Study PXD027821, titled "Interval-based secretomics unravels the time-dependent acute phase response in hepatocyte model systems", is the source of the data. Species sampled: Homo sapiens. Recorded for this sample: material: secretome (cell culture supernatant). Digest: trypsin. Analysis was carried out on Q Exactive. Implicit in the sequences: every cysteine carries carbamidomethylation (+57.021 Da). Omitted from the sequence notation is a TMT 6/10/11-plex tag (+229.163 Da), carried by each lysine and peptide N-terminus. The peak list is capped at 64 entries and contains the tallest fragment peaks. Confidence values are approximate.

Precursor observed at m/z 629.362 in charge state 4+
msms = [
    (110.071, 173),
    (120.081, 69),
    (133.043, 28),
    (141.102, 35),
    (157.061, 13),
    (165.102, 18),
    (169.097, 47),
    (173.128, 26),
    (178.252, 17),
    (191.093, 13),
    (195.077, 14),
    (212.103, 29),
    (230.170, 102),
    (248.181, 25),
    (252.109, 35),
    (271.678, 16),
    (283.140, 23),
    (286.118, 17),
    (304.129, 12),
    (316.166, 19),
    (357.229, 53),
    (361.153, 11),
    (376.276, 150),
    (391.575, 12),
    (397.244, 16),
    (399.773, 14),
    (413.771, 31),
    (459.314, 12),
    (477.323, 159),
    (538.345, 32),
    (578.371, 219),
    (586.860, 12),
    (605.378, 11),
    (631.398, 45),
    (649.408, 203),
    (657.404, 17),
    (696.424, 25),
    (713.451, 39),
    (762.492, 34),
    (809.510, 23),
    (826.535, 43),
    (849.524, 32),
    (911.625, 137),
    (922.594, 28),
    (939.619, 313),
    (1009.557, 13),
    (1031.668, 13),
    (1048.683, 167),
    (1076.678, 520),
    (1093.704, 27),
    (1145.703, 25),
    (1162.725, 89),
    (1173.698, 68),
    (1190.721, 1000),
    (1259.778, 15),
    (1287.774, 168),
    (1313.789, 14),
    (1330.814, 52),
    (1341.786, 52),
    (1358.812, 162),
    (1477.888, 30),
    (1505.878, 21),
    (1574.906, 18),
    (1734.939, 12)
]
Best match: VRVELLHNPAFCSLATTK [confident]
Modified residues: only the fixed ones | Monoisotopic mass: 2513.4194 Da | Backbone bonds with an ion: 14 of 17 | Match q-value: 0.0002 | Observed mass: 2513.419 Da
Peak labels: 110.071 imm. H, 120.081 imm. F, 133.043 imm. C(cam), 141.102 internal PA-CO, 169.097 internal PA, 212.103 internal NP, 230.170 tag ion, 252.109 internal HN, 283.140 internal NPA, 316.166 internal PAF, 357.229 b(4)(2+), 361.153 internal CSL, 376.276 y(1), 413.771 b(5)(2+), 459.314 y(2)-H2O, 477.323 y(2), 578.371 y(3), 586.860 b(8)-H2O(2+), 631.398 y(4)-H2O, 649.408 y(4), 696.424 b(4)-NH3, 713.451 b(4), 762.492 y(5), 809.510 b(5)-NH3, 826.535 b(5), 849.524 y(6), 911.625 a(6), 922.594 b(6)-NH3, 939.619 b(6), 1009.557 y(7), 1048.683 a(7), 1076.678 b(7), 1162.725 a(8), 1173.698 b(8)-NH3, 1190.721 b(8), 1259.778 a(9), 1287.774 b(9), 1330.814 a(10), 1341.786 b(10)-NH3, 1358.812 b(10), 1477.888 a(11), 1505.878 b(11), 1734.939 b(13)-H2O